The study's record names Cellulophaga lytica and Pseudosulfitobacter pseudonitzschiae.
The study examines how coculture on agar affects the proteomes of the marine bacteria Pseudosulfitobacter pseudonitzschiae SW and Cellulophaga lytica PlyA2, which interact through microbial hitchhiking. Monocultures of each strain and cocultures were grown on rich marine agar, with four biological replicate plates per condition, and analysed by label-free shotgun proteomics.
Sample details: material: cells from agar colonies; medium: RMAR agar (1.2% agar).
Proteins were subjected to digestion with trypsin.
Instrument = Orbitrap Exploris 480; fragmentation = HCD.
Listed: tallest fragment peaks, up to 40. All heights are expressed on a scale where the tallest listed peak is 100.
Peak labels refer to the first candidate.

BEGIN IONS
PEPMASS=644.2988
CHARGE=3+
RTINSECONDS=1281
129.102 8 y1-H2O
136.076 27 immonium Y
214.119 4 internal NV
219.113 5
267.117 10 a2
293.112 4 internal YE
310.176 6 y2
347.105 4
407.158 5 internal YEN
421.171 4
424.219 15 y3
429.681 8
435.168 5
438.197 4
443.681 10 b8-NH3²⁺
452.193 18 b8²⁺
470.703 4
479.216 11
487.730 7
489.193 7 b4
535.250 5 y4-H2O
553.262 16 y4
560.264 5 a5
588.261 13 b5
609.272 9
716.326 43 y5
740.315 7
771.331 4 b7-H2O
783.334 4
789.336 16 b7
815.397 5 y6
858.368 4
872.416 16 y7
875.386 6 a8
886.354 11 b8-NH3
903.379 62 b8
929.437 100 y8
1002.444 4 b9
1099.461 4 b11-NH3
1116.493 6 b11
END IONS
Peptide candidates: {"YMGHVSNNVGGVYENYK": "99%"}
Modified residues: none
Formula: C85H123N23O27S
Monoisotopic mass: 1929.8679 Da
Mass error: +3.4 ppm
Backbone bonds with an ion: 11 of 16
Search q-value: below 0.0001
Neutral mass: 1929.875 Da